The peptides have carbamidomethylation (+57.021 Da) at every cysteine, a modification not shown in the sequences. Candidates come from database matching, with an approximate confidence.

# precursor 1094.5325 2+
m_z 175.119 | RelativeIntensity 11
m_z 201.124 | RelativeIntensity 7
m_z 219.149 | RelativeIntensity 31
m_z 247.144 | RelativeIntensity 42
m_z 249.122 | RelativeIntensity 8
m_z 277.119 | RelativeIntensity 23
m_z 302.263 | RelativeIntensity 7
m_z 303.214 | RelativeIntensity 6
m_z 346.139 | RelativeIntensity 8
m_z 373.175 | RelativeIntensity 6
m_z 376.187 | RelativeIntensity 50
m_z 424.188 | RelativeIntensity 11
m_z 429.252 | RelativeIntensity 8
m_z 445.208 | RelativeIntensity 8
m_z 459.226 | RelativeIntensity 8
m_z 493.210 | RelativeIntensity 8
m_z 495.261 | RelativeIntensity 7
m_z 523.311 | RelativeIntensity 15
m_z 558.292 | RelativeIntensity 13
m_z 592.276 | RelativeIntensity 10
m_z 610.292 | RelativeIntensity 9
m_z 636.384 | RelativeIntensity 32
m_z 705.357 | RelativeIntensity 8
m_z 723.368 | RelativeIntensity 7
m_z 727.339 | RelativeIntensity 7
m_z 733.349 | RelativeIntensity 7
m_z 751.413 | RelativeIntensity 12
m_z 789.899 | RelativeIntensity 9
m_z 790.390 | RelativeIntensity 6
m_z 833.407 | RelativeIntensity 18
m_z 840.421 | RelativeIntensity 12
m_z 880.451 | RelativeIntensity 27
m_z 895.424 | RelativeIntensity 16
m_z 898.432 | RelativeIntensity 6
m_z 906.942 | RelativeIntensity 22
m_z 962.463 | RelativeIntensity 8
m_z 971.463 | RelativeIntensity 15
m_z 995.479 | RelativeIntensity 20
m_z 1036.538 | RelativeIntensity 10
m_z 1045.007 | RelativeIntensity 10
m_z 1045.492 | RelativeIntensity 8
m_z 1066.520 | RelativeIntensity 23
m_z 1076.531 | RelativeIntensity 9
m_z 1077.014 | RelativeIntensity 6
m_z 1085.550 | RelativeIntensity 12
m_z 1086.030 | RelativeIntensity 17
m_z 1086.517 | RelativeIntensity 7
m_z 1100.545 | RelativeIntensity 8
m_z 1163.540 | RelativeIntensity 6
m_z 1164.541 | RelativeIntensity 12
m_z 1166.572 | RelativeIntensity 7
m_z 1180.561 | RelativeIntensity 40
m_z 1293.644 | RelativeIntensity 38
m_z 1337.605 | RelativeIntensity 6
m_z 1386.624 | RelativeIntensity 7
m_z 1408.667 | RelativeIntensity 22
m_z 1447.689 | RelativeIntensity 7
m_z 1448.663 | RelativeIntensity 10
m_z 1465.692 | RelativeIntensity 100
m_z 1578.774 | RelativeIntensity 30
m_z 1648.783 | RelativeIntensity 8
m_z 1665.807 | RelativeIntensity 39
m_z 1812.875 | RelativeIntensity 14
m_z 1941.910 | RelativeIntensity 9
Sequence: VFEFSLGDLNADEDLGYRK
P(correct): 99%
Modified residues: none
Molecular formula: C98H146N24O33
Calculated monoisotopic mass: 2187.0484 Da
Precursor mass error: +0.9 ppm
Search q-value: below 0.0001
Precursor neutral mass: 2187.050 Da
Residues whose order the peaks leave open: L15-Y17, R18-K19
Matched peaks: {"201.12": "int. SL", "219.15": "a2", "247.14": "b2", "249.12": "int. FE-CO", "277.12": "int. FE", "303.21": "y2", "376.19": "b3", "424.19": "int. FEF", "592.28": "b5-H2O", "610.29": "b5", "636.38": "y5", "705.36": "b6-H2O", "723.37": "b6", "733.35": "y13 2+", "751.41": "y6", "833.41": "y15 2+", "880.45": "y7", "895.42": "b8", "898.43": "y16-NH3 2+", "906.94": "y16 2+", "962.46": "y17-H2O 2+", "971.46": "y17 2+", "995.48": "y8", "1045.01": "y18 2+", "1066.52": "y9", "1163.54": "y10-NH3", "1180.56": "y10", "1293.64": "y11", "1408.67": "y12", "1447.69": "y13-H2O", "1448.66": "y13-NH3", "1465.69": "y13", "1578.77": "y14", "1648.78": "y15-NH3", "1665.81": "y15", "1812.88": "y16", "1941.91": "y17"}

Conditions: The sample material stems from Ectocarpus siliculosus. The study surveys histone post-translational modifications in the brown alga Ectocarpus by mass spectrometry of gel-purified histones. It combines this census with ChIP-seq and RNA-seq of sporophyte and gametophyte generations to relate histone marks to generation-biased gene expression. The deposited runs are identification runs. The sample: strain: Ec32; material: histones from isolated nuclei; extract: acid-extracted histones, SDS-PAGE gel band, protease digest. The digesting enzyme was trypsin. MS2 spectra: HCD, acquired on Q Exactive HF-X.